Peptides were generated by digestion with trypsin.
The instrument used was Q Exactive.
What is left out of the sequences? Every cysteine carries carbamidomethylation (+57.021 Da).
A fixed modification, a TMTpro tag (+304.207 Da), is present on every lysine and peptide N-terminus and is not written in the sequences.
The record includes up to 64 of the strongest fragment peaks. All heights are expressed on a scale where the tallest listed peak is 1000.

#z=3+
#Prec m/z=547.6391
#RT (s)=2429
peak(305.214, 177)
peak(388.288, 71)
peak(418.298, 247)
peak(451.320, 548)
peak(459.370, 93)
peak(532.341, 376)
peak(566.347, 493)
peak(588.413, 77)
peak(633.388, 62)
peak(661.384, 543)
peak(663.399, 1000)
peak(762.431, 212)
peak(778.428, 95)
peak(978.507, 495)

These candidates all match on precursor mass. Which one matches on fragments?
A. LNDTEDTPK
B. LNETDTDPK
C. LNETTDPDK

C.

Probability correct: 99%
Explained peaks:
* 305.21 = cleaved tag
* 418.30 = b1
* 451.32 = y1
* 532.34 = b2
* 566.35 = y2
* 633.39 = a3
* 661.38 = b3
* 663.40 = y3
* 762.43 = b4
* 778.43 = y4
* 978.51 = b6